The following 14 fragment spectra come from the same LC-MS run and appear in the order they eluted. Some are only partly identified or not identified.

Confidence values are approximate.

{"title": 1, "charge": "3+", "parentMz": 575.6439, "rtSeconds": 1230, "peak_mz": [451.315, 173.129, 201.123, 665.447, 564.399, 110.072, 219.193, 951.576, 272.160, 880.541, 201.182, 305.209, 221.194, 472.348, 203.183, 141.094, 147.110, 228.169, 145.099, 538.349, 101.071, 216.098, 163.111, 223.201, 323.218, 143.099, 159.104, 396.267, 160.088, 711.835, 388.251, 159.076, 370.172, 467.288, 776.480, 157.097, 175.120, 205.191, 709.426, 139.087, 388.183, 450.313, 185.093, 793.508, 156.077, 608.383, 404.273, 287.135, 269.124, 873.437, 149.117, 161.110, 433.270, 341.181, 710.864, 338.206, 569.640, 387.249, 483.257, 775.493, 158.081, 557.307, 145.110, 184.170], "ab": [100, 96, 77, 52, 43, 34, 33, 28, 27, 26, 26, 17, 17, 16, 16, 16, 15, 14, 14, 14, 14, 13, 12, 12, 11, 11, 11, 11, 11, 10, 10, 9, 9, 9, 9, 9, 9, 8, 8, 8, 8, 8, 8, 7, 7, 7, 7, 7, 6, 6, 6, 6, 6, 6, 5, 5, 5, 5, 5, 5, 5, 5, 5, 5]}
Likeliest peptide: [+304.2054]-QAALC[+57.0215]DSHSK[+304.2054], fairly high
Monoisotopic mass: 1723.9137 Da; Precursor mass error: -2.2 ppm; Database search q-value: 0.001; From protein: Serine/threonine-protein phosphatase 2A 55 kDa regulatory subunit B (C7M84_012185, A0A3R7QJL3); Position in protein: 198-207; Protein's organism: Penaeus vannamei
Peaks accounted for:
| m/z | ion |
|---|---|
| 451.315 | y1 |
| 538.349 | y2 |
| 338.206 | y3^2+ |
| 433.270 | b1 |
| 569.640 | p-H2O^3+ |
| 101.071 | immonium Q |
| 110.072 | immonium H |

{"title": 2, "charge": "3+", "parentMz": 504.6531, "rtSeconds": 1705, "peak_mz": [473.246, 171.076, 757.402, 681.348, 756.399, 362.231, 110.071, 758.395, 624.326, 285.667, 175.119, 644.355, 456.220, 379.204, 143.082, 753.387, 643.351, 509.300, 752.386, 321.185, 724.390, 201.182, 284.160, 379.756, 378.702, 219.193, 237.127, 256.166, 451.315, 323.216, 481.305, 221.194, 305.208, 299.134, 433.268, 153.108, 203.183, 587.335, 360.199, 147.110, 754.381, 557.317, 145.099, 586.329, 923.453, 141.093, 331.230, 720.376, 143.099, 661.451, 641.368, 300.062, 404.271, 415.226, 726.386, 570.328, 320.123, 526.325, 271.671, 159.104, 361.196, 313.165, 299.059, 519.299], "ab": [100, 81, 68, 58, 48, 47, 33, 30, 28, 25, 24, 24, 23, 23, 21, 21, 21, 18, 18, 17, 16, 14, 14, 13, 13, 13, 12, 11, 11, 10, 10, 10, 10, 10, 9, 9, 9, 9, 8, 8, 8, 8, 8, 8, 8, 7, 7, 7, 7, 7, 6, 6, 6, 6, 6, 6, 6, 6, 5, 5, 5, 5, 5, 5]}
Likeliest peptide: [+304.2054]-GAHALPPLK[+304.2054], high
Monoisotopic mass: 1510.9445 Da; Precursor mass error: -4.6 ppm; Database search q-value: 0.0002
Peaks accounted for:
| m/z | ion |
|---|---|
| 451.315 | y1 |
| 661.451 | y3 |
| 331.230 | y3^2+ |
| 379.756 | y4^2+ |
| 362.231 | b1 |
| 433.268 | b2 |
| 570.328 | b3 |
| 285.667 | b3^2+ |
| 641.368 | b4 |
| 321.185 | b4^2+ |
| 110.071 | immonium H |
| 305.208 | intact tag |

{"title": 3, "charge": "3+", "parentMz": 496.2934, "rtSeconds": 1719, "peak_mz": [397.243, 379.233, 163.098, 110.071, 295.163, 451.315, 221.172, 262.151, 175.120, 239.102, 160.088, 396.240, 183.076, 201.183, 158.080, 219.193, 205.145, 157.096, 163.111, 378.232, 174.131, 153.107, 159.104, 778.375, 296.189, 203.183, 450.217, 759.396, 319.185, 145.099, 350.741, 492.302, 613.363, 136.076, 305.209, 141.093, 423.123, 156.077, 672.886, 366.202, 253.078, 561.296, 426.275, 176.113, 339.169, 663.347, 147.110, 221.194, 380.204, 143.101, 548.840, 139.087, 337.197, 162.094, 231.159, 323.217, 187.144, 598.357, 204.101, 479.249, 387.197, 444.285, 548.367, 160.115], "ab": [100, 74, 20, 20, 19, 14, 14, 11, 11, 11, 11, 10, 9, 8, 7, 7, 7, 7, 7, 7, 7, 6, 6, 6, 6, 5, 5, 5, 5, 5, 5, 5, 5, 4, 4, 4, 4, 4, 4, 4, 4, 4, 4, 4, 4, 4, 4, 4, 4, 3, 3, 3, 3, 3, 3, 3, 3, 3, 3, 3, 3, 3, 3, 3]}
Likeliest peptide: [+304.2054]-RPGLPTGLESR, fairly high
Monoisotopic mass: 1485.8570 Da; Precursor mass error: +0.9 ppm; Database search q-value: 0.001; From protein: Diaphanous (C7M84_000629, A0A3R7MEU9); Position in protein: 1123-1133; Protein's organism: Penaeus vannamei
Peaks accounted for:
| m/z | ion |
|---|---|
| 175.120 | y1 |
| 262.151 | y2 |
| 561.296 | y5 |
| 759.396 | y7 |
| 380.204 | y7^2+ |
| 231.159 | b1^2+ |
| 492.302 | b7^2+ |
| 548.840 | b8^2+ |
| 613.363 | b9^2+ |
| 598.357 | b3-NH3 |

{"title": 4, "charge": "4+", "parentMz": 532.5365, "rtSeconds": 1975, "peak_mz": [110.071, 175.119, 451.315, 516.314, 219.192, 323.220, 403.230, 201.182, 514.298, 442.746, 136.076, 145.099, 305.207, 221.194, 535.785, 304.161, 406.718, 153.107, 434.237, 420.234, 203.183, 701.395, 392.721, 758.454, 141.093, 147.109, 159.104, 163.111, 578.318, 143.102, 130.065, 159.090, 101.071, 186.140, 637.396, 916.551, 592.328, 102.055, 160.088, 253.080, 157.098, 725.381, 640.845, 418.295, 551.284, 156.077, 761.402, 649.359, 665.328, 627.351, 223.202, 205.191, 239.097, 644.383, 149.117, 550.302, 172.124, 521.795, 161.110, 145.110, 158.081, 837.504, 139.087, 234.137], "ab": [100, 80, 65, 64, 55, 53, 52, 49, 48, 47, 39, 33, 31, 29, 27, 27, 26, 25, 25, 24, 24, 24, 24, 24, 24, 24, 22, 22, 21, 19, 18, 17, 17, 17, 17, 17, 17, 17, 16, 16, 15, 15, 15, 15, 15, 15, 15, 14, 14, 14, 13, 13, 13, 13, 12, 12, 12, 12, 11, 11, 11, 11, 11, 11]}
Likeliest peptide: [+304.2054]-QSVHQWLNEGQLVER, high
Monoisotopic mass: 2126.1176 Da; Precursor mass error: -0.3 ppm; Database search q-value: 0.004; From protein: Putative serine/threonine-protein phosphatase 6 regulatory subunit 3 isoform X1 (C7M84_021486, A0A3R7PVR4); Position in protein: 18-32; Protein's organism: Penaeus vannamei
Peaks accounted for:
| m/z | ion |
|---|---|
| 175.119 | y1 |
| 304.161 | y2 |
| 403.230 | y3 |
| 516.314 | y4 |
| 644.383 | y5 |
| 701.395 | y6 |
| 442.746 | b5^2+ |
| 535.785 | b6^2+ |
| 592.328 | b7^2+ |
| 649.359 | b8^2+ |
| 627.351 | y5-NH3 |
| 406.718 | y7-H2O^2+ |
| 434.237 | b5-NH3^2+ |
| 640.845 | b8-NH3^2+ |
| 101.071 | immonium Q |
| 102.055 | immonium E |
| 110.071 | immonium H |
| 159.090 | immonium W |

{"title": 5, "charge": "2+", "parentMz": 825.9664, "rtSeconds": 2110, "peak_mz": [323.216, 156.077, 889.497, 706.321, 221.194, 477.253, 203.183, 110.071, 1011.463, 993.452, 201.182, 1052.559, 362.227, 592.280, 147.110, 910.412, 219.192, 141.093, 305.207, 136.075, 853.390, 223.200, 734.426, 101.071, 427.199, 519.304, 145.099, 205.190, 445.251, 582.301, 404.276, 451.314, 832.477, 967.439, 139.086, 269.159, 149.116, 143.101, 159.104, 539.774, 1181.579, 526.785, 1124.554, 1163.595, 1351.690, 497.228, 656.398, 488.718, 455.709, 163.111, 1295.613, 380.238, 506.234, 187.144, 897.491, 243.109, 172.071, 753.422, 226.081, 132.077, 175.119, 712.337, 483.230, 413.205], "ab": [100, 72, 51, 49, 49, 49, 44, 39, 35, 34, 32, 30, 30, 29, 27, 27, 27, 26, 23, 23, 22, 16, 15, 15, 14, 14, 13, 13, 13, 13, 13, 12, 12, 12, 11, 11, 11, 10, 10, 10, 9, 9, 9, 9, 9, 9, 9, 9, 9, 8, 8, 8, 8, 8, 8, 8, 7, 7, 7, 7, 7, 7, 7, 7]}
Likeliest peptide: [+304.2054]-VDYAVQYGK[+304.2054], fairly high
Monoisotopic mass: 1649.9238 Da; Precursor mass error: -3.4 ppm; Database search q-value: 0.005
Peaks accounted for:
| m/z | ion |
|---|---|
| 451.314 | y1 |
| 404.276 | b1 |
| 519.304 | b2 |
| 753.422 | b4 |
| 101.071 | immonium Q |
| 136.075 | immonium Y |

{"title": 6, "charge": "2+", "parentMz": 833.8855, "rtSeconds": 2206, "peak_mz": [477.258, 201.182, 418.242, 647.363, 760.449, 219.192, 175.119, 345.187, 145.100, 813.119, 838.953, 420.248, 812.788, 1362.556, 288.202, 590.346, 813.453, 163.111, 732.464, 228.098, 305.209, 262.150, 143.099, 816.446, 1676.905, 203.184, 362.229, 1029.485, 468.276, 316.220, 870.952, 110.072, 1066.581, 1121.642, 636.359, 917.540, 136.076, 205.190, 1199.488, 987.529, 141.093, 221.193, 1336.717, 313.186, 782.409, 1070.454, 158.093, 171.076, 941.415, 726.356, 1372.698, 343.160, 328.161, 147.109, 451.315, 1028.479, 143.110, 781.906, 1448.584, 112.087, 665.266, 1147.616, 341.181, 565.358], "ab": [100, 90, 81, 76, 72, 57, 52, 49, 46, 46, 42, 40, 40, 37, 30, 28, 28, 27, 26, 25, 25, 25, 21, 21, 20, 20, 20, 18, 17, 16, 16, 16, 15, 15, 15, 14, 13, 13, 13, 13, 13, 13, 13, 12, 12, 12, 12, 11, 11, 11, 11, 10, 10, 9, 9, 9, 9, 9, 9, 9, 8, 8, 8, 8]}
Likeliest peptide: [+304.2054]-YEEYLNC[+57.0215]ESR, fairly high
Monoisotopic mass: 1665.7611 Da; Precursor mass error: -2.8 ppm; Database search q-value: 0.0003; From protein: Septin (C7M84_019190, A0A3R7PEA4); Position in protein: 95-104; Protein's organism: Penaeus vannamei
Peaks accounted for:
| m/z | ion |
|---|---|
| 175.119 | y1 |
| 262.150 | y2 |
| 665.266 | y5 |
| 941.415 | y7 |
| 1070.454 | y8 |
| 1199.488 | y9 |
| 468.276 | b1 |
| 726.356 | b3 |
| 158.093 | y1-NH3 |
| 112.087 | immonium R-NH3 |
| 136.076 | immonium Y |
| 305.209 | intact tag |

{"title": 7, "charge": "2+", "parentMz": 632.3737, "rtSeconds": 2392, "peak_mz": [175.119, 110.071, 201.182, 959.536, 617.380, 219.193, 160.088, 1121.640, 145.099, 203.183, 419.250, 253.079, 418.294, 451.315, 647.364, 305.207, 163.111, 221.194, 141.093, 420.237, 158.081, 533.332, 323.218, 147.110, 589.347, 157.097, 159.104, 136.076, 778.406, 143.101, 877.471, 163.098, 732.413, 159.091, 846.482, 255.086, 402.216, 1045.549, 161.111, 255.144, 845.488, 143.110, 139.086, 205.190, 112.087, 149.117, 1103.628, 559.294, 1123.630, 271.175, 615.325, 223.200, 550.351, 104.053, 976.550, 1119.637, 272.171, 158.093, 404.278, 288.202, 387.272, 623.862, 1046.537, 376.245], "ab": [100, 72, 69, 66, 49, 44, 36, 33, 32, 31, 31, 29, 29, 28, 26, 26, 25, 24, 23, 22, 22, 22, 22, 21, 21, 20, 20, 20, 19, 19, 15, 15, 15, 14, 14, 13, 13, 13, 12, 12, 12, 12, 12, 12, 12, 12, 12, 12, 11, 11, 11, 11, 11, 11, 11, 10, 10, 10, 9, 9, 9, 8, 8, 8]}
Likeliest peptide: [+304.2054]-NIDMVVIR, high
Monoisotopic mass: 1262.7323 Da; Precursor mass error: +0.4 ppm; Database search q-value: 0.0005; From protein: Isocitrate dehydrogenase [NAD] subunit, mitochondrial (C7M84_003030, A0A3R7MBI9); Position in protein: 157-164; Protein's organism: Penaeus vannamei
Peaks accounted for:
| m/z | ion |
|---|---|
| 175.119 | y1 |
| 288.202 | y2 |
| 387.272 | y3 |
| 617.380 | y5 |
| 732.413 | y6 |
| 845.488 | y7 |
| 419.250 | b1 |
| 647.364 | b3 |
| 778.406 | b4 |
| 877.471 | b5 |
| 976.550 | b6 |
| 158.093 | y1-NH3 |
| 271.175 | y2-NH3 |
| 623.862 | p-NH3^2+ |
| 104.053 | immonium M |
| 112.087 | immonium R-NH3 |

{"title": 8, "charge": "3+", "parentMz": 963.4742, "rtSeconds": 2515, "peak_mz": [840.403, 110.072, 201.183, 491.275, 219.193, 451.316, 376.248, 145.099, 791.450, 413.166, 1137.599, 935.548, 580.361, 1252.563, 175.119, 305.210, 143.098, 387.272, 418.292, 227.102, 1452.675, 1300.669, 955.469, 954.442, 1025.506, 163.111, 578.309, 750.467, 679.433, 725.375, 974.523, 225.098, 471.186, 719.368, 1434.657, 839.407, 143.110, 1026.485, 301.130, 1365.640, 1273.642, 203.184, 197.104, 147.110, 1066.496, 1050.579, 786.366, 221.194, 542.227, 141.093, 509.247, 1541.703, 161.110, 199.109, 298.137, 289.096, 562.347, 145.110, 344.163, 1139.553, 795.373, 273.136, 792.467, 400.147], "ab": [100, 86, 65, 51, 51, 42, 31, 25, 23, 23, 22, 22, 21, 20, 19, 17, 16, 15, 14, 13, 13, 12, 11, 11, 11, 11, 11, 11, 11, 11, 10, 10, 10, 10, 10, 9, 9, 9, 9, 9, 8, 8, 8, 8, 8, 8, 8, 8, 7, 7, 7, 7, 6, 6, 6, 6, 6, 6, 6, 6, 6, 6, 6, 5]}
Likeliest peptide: [+304.2054]-ADSFDPEADLSHYSDGGAAVQK[+304.2054], high
Monoisotopic mass: 2887.4086 Da; Precursor mass error: -2.7 ppm; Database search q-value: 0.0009
Peaks accounted for:
| m/z | ion |
|---|---|
| 451.316 | y1 |
| 376.248 | b1 |
| 491.275 | b2 |
| 578.309 | b3 |
| 725.375 | b4 |
| 840.403 | b5 |
| 1066.496 | b7 |
| 1252.563 | b9 |
| 1365.640 | b10 |
| 1452.675 | b11 |
| 795.373 | b12^2+ |
| 562.347 | y2-NH3 |
| 1434.657 | b11-H2O |
| 786.366 | b12-H2O^2+ |
| 298.137 | int(PEA) |
| 413.166 | int(DPEA) |
| 110.072 | immonium H |
| 305.210 | intact tag |

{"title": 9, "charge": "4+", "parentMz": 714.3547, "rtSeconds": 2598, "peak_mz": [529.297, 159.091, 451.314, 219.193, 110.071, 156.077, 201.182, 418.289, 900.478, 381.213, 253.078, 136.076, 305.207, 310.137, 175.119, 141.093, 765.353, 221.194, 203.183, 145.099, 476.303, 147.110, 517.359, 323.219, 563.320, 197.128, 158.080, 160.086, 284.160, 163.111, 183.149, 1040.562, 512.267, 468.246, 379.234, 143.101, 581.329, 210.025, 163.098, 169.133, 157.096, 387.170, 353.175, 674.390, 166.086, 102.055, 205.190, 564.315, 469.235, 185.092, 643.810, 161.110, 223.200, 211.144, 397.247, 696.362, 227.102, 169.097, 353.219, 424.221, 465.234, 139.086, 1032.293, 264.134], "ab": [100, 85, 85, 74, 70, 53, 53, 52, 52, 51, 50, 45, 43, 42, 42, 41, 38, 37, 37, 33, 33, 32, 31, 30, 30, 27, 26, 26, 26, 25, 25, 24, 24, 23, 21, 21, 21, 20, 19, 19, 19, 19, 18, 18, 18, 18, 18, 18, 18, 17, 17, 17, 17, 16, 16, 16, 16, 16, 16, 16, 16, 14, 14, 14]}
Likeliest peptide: [+304.2054]-NHNTIDTADQDPAAWPEVAEISR, low
Peaks accounted for:
| m/z | ion |
|---|---|
| 175.119 | y1 |
| 674.390 | y6 |
| 900.478 | y8 |
| 643.810 | b9^2+ |
| 765.353 | b11^2+ |
| 102.055 | immonium E |
| 110.071 | immonium H |
| 159.091 | immonium W |

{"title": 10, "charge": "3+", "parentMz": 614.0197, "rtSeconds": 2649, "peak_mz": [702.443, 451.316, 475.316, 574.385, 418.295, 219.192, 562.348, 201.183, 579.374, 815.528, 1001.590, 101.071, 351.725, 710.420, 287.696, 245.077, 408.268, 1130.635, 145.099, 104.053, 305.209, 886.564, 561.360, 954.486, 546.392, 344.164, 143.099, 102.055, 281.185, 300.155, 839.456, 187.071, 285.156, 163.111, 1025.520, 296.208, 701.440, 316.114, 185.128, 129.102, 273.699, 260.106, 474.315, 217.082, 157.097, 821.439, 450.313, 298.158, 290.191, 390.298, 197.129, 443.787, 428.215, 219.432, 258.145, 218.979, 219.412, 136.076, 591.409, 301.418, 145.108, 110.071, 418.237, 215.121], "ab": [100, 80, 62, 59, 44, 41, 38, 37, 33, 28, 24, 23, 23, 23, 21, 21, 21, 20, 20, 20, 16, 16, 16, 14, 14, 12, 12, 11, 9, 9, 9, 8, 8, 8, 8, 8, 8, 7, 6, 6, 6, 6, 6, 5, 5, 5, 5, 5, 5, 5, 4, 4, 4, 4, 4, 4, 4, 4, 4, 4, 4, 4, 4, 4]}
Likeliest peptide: [+304.2054]-LGVQLADEMQK[+304.2054], high
Monoisotopic mass: 1839.0385 Da; Precursor mass error: -0.7 ppm; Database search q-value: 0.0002
Peaks accounted for:
| m/z | ion |
|---|---|
| 451.316 | y1 |
| 579.374 | y2 |
| 290.191 | y2^2+ |
| 710.420 | y3 |
| 839.456 | y4 |
| 954.486 | y5 |
| 1025.520 | y6 |
| 418.295 | b1 |
| 475.316 | b2 |
| 574.385 | b3 |
| 702.443 | b4 |
| 815.528 | b5 |
| 886.564 | b6 |
| 1001.590 | b7 |
| 1130.635 | b8 |
| 561.360 | y2-H2O |
| 562.348 | y2-NH3 |
| 821.439 | y4-H2O |
| 390.298 | a1 |
| 546.392 | a3 |
| 129.102 | int(GV-CO) |
| 157.097 | int(GV) |
| 185.128 | int(LA) |
| 187.071 | int(AD) |
| 217.082 | int(DE-CO) |
| 245.077 | int(DE) |
| 260.106 | int(MQ) |
| 285.156 | int(GVQ) |
| 300.155 | int(LAD) |
| 316.114 | int(ADE) |
| 428.215 | int(QLAD) |
| 101.071 | immonium Q |
| 102.055 | immonium E |
| 104.053 | immonium M |
| 305.209 | intact tag |

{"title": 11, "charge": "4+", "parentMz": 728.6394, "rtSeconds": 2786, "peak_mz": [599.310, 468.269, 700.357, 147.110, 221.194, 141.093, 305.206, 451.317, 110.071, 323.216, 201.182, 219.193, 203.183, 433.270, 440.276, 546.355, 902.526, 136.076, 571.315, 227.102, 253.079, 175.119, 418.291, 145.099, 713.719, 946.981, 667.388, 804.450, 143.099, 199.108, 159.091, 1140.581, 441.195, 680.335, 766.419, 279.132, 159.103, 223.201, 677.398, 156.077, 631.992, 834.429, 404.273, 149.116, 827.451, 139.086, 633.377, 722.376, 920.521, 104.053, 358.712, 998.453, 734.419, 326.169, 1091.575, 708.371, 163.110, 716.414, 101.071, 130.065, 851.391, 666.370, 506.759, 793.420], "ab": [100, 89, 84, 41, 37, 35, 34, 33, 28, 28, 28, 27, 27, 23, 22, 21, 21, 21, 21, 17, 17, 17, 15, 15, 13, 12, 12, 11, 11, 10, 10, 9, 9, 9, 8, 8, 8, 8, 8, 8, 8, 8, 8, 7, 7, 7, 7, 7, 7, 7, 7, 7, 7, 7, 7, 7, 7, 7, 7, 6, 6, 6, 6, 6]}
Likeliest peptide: [+304.2054]-QISTVSVPEVDFDVSSLHSEK[+304.2054], fairly high
Monoisotopic mass: 2910.5436 Da; Precursor mass error: -5.2 ppm; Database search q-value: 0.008; From protein: Gelsolin (C7M84_011321, A0A3R7MUZ7); Position in protein: 357-377; Protein's organism: Penaeus vannamei
Peaks accounted for:
| m/z | ion |
|---|---|
| 451.317 | y1 |
| 667.388 | y3 |
| 804.450 | y4 |
| 599.310 | y13^3+ |
| 946.981 | y14^2+ |
| 433.270 | b1 |
| 546.355 | b2 |
| 633.377 | b3 |
| 920.521 | b6 |
| 716.414 | b4-H2O |
| 902.526 | b6-H2O |
| 326.169 | int(VPE) |
| 441.195 | int(PEVD) |
| 101.071 | immonium Q |
| 110.071 | immonium H |

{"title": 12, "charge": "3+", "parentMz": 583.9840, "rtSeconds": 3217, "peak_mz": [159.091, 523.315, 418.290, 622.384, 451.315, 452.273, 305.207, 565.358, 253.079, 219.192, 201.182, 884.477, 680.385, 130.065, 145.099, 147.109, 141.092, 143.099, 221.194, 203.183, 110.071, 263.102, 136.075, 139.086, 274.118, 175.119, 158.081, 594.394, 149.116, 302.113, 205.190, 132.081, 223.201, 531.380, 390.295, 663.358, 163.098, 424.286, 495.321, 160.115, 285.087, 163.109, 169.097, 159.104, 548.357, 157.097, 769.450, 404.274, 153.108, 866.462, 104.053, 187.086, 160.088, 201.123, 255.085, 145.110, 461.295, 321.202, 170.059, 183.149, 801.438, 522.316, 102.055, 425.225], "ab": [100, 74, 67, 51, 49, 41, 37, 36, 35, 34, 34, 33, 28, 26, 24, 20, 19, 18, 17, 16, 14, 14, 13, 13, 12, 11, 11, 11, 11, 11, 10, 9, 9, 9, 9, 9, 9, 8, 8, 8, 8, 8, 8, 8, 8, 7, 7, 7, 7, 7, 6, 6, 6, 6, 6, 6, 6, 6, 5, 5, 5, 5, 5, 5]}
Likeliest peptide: [+304.2054]-FAVFDWDNK[+304.2054], high
Monoisotopic mass: 1748.9347 Da; Precursor mass error: -2.6 ppm; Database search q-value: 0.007; From protein: Copine-3 (C7M84_000855, A0A423TVC8); Position in protein: 386-394; Protein's organism: Penaeus vannamei
Peaks accounted for:
| m/z | ion |
|---|---|
| 451.315 | y1 |
| 565.358 | y2 |
| 680.385 | y3 |
| 866.462 | y4 |
| 523.315 | b2 |
| 622.384 | b3 |
| 769.450 | b4 |
| 884.477 | b5 |
| 663.358 | y3-NH3 |
| 425.225 | y4-NH3^2+ |
| 424.286 | a1 |
| 495.321 | a2 |
| 263.102 | int(FD) |
| 274.118 | int(DW-CO) |
| 302.113 | int(DW) |
| 159.091 | immonium W |

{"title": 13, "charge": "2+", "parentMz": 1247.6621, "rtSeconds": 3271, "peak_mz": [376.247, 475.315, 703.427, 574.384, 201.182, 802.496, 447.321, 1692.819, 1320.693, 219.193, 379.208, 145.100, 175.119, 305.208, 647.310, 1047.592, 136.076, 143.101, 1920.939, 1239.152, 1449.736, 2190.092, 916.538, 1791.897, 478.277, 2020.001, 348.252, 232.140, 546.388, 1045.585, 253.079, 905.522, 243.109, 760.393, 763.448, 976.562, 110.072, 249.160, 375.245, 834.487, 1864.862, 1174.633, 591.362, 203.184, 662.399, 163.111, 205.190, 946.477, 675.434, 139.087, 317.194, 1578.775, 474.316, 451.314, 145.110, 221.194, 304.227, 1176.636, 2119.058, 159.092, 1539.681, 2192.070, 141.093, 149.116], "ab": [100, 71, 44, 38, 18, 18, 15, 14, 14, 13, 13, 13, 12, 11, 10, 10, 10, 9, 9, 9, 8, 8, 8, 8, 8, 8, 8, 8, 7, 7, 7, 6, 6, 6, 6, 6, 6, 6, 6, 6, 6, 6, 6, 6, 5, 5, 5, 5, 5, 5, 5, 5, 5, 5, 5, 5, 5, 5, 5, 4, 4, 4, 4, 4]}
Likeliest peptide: [+304.2054]-AVVEVNEEGSEAAAATALVFGR, high
Monoisotopic mass: 2493.3018 Da; Precursor mass error: +3.2 ppm; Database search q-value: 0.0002; From protein: Putative serine proteinase inhibitor (C7M84_022165, A0A3R7QNE7); Position in protein: 313-334; Protein's organism: Penaeus vannamei
Peaks accounted for:
| m/z | ion |
|---|---|
| 175.119 | y1 |
| 232.140 | y2 |
| 379.208 | y3 |
| 478.277 | y4 |
| 591.362 | y5 |
| 662.399 | y6 |
| 763.448 | y7 |
| 834.487 | y8 |
| 905.522 | y9 |
| 976.562 | y10 |
| 1047.592 | y11 |
| 1176.636 | y12 |
| 1320.693 | y14 |
| 1449.736 | y15 |
| 1578.775 | y16 |
| 1692.819 | y17 |
| 1791.897 | y18 |
| 1920.939 | y19 |
| 2020.001 | y20 |
| 2119.058 | y21 |
| 376.247 | b1 |
| 475.315 | b2 |
| 574.384 | b3 |
| 703.427 | b4 |
| 802.496 | b5 |
| 916.538 | b6 |
| 1045.585 | b7 |
| 1174.633 | b8 |
| 348.252 | a1 |
| 447.321 | a2 |
| 546.388 | a3 |
| 675.434 | a4 |
| 1239.152 | p-NH3^2+ |

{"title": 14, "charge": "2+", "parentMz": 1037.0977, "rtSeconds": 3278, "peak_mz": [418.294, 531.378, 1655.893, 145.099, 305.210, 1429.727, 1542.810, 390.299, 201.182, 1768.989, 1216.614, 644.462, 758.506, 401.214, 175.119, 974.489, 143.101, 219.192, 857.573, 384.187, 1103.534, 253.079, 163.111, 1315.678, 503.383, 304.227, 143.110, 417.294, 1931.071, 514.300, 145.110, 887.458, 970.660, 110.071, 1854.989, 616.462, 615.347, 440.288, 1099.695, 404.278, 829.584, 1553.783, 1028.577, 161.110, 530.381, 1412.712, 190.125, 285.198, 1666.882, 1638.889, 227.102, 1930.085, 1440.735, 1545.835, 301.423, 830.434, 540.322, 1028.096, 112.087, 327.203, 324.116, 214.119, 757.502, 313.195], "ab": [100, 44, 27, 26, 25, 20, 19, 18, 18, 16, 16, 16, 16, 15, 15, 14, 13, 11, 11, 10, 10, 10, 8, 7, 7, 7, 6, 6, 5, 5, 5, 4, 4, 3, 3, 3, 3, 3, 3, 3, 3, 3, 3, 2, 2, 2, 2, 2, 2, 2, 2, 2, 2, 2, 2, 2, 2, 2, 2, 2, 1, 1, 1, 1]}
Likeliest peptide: [+304.2054]-IIINVIESGSQTLPER, high
Monoisotopic mass: 2072.1784 Da; Precursor mass error: +1.2 ppm; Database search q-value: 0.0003; From protein: Putative basement membrane-specific heparan sulfate proteoglycan core protein isoform X11 (C7M84_005268, A0A3R7SUV3); Position in protein: 796-811; Protein's organism: Penaeus vannamei
Peaks accounted for:
| m/z | ion |
|---|---|
| 175.119 | y1 |
| 401.214 | y3 |
| 514.300 | y4 |
| 615.347 | y5 |
| 830.434 | y7 |
| 887.458 | y8 |
| 974.489 | y9 |
| 1103.534 | y10 |
| 1216.614 | y11 |
| 1315.678 | y12 |
| 1429.727 | y13 |
| 1542.810 | y14 |
| 1655.893 | y15 |
| 418.294 | b1 |
| 531.378 | b2 |
| 644.462 | b3 |
| 758.506 | b4 |
| 857.573 | b5 |
| 970.660 | b6 |
| 1099.695 | b7 |
| 384.187 | y3-NH3 |
| 1412.712 | y13-NH3 |
| 390.299 | a1 |
| 503.383 | a2 |
| 616.462 | a3 |
| 829.584 | a5 |
| 1028.096 | p-H2O^2+ |
| 1028.577 | p-NH3^2+ |
| 214.119 | int(NV) |
| 227.102 | int(PE) |
| 327.203 | int(INV) |
| 440.288 | int(IINV) |
| 112.087 | immonium R-NH3 |
| 305.210 | intact tag |

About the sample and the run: The sample under study is from Penaeus vannamei. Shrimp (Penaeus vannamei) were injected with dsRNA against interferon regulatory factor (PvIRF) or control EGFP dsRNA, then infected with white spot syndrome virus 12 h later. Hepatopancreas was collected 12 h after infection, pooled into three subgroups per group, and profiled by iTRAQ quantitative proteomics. Hepatopancreas protein extraction, iTRAQ labelling of pooled subgroups (3 per group), LC-MS/MS on a Q Exactive HF. Enzyme: trypsin. Instrument used: Q Exactive HF.